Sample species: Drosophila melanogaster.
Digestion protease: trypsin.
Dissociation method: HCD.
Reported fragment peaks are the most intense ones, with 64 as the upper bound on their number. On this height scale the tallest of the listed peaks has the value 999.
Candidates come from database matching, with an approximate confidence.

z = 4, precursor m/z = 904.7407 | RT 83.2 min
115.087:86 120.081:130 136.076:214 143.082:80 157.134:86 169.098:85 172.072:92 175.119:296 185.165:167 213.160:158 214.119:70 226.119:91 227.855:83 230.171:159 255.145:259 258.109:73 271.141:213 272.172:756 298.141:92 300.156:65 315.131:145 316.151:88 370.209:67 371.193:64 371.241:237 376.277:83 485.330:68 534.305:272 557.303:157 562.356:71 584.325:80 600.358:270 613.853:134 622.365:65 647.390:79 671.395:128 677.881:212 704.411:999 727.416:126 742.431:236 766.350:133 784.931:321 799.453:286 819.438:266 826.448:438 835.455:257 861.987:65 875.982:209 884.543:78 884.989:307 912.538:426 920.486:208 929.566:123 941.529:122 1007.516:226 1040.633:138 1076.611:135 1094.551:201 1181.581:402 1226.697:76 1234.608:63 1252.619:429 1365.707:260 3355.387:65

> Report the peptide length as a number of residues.
Residues: 34.

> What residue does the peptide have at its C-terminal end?
It is arginine (R).

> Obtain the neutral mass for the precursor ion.
A neutral mass of 3614.934 Da follows from (m/z − 1.00728) × 4.

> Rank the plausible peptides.
AALDAAGLK[+229.1629]GEQVDTVIVGNVIASSSTDGIYVPR [0.99]

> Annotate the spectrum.
* 704.411 = y6
* 272.172 = y2
* 826.448 = b15-H2O^2
* 1252.619 = y12
* 1181.581 = y11
* 784.931 = b14^2
* 884.989 = b16^2
* 175.119 = y1
* 534.305 = y4
* 819.438 = y7
* 1365.707 = y13
* 255.145 = y2-NH3
* 835.455 = b15^2
* 371.241 = y3
* 1007.516 = y9
* 136.076 = imm Y
* 271.141 = int VGN
* 677.881 = b12^2
* 875.982 = b16-H2O^2
* 920.486 = y8
* 1094.551 = y10
* 185.165 = int VI-CO
* 230.171 = intact tag
* 213.160 = int VI
* 315.131 = int GEQ
* 1040.633 = b9
* 613.853 = b11^2
* 727.416 = b13^2
* 941.529 = b17^2
* 172.072 = int GN
* 298.141 = int VDT-H2O
* 316.151 = int VDT
* 115.087 = a2
* 143.082 = b2
* 647.390 = y5
* 1226.697 = b11
* 258.109 = int EQ
* 214.119 = int NV
* 370.209 = int VGNV
* 300.156 = int ALD
* 371.193 = b4
* 1234.608 = y12-H2O

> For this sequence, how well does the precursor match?
We calculate m/z 904.7412, so the error is -0.6 ppm.

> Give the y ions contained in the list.
y1, y2, y3, y4, y5, y6, y7, y8, y9, y10, y11, y12 and y13.

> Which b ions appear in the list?
b2, b4, b9, b11, b12, b13, b14, b15, b16 and b17.

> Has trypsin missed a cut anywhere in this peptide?
Yes, 1; the enzyme did not cut after K9.